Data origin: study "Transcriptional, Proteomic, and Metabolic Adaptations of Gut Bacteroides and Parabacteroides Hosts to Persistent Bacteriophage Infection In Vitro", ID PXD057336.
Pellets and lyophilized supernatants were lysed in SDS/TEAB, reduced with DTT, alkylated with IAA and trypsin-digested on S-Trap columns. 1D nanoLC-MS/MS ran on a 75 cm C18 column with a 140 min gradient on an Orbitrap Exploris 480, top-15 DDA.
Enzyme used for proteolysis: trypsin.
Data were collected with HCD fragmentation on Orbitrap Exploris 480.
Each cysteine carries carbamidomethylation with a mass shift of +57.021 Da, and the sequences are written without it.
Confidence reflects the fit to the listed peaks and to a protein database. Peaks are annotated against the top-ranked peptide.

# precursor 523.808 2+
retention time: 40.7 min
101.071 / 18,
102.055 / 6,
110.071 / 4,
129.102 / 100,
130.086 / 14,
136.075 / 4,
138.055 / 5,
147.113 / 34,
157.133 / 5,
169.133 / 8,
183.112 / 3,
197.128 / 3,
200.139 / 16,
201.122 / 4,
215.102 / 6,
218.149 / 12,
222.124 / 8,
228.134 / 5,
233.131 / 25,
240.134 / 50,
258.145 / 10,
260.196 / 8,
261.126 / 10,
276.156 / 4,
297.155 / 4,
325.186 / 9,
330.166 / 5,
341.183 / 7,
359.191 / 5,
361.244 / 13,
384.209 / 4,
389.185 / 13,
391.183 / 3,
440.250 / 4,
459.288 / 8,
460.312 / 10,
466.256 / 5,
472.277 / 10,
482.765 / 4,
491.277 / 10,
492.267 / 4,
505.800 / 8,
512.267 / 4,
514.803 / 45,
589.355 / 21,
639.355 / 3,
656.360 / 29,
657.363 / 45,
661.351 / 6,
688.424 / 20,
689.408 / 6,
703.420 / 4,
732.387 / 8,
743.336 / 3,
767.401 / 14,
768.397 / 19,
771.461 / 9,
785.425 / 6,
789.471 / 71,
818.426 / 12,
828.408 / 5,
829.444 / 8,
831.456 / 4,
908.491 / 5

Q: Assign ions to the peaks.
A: 129.102 (y_1-H2O); 789.471 (y_7); 240.134 (b_2-H2O); 514.803 (p-H2O++); 147.113 (y_1); 589.355 (y_5); 688.424 (y_6); 130.086 (y_1-NH3); 361.244 (y_3); 460.312 (y_4); 258.145 (b_2); 771.461 (y_7-H2O); 260.196 (y_2); 459.288 (y_8++); 341.183 (b_3-H2O); 102.055 (a_1); 359.191 (b_3); 330.166 (internal-TVE); 440.250 (b_4-H2O); 201.122 (internal-TV); 183.112 (internal-TV-H2O)

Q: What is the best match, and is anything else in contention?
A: EKTVEVTLK
Estimated confidence: very high, 99%
Could also be: none

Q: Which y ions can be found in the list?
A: y1, y2, y3, y4, y5, y6, y7 and y8.

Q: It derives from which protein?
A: Serine protease (BT_1312, Q8A862, Bacteroides thetaiotaomicron), residues 394 to 402 (shared; other genes: 8).

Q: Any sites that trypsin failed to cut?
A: The count is 1, after K2.

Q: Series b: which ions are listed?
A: b2 and b3.